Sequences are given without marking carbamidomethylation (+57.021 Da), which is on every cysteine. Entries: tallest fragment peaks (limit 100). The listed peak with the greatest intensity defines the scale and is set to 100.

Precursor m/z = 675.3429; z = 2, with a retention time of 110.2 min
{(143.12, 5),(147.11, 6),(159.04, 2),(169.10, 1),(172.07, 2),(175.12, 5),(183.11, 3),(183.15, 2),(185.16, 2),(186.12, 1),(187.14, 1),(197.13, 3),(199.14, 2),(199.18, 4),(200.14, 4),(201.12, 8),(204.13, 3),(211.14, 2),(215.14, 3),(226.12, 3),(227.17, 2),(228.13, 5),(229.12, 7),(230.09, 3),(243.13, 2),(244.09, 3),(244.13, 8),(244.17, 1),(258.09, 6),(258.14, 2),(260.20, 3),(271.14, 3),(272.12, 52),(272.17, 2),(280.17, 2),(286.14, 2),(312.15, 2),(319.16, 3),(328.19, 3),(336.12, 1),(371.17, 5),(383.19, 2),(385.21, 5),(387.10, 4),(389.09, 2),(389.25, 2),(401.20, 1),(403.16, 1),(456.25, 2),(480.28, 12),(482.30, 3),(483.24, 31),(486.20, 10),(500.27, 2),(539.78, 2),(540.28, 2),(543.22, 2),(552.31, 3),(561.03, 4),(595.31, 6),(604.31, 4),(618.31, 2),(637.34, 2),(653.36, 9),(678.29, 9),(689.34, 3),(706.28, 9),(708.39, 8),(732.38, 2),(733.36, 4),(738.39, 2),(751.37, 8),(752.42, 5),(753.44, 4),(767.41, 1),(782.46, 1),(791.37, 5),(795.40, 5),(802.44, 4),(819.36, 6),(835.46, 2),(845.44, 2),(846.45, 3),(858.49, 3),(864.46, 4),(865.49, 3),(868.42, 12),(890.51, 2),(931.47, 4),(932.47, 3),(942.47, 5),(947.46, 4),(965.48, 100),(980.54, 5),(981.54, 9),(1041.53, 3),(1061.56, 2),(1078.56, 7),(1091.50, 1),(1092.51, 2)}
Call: [Carbamyl]-DILPCLDGYLK - secure
Theoretical neutral mass: 1348.6697 Da
Mass error: +1.2 ppm
Cleavages seen: 9 of 10
Measured neutral mass: 1348.671 Da
Order not shown by the fragments: G8-Y9
Marked peaks:
965.48: y8
272.12: b2
483.24: y8^2
868.42: y7
480.28: y4
486.20: PCLD internal
706.28: PCLDGY internal
708.39: y6
201.12: LD-CO internal
244.13: a2
229.12: LD internal
1078.56: y9
258.09: PC internal
147.11: y1
595.31: y5
371.17: LPC internal
385.21: b3
199.18: IL-CO internal
947.46: y8-H2O
260.20: y2
230.09: PC-CO internal
540.28: y9^2 iso1
286.14: LDG internal
183.15: LP-CO internal
159.04: b1
211.14: LP internal
539.78: y9^2
227.17: IL internal
543.22: PCLDG internal
336.12: DGY internal

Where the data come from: The sample analysed here came from Homo sapiens. The sample: strain: NB4; material: cells; medium: RPMI-1640; method: label-free nanoLC-MS/MS, Q Exactive, Top10 HCD. Proteins were cut into peptides with trypsin. Fragmentation technique: HCD.